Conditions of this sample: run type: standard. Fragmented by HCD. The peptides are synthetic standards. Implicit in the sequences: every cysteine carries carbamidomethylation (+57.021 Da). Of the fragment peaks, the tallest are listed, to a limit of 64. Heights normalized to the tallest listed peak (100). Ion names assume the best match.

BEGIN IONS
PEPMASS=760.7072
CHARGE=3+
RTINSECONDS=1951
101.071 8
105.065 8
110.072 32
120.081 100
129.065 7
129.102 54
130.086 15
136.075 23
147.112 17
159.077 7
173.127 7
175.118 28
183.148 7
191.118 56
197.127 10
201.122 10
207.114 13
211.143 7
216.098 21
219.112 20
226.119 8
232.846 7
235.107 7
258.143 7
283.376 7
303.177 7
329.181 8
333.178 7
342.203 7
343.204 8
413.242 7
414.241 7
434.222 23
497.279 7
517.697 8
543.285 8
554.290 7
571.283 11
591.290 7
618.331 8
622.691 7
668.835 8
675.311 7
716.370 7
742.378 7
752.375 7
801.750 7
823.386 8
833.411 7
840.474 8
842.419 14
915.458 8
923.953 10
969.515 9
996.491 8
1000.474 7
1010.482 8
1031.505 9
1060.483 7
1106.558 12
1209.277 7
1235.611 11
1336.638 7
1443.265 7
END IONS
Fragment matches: immonium Q = 101.071, immonium H = 110.072, immonium F = 120.081, y1-H2O = 129.102, y1-NH3 = 130.086, immonium Y = 136.075, y1 = 147.112, int. TG = 159.077, a2 = 191.118, int. FS-CO = 207.114, int. SQ = 216.098, b2 = 219.112, int. FS = 235.107, y2-H2O = 258.143, y3 = 333.178, y4 = 434.222, y5 = 571.283, y11++ = 668.835, y12-H2O++ = 716.370, y14-H2O++ = 833.411, y7 = 840.474, y14++ = 842.419, y15-NH3++ = 915.458, b15++ = 923.953, y8 = 969.515, y17++ = 1031.505, y9 = 1106.558, y10 = 1235.611, y11 = 1336.638
Peptide: AFSQYSFLTEHERIHTGEK [0.99]
Elemental formula: C102H150N28O32 | Calculated monoisotopic mass: 2279.0971 Da | Precursor mass error: +1.2 ppm | Matched intensity: 65%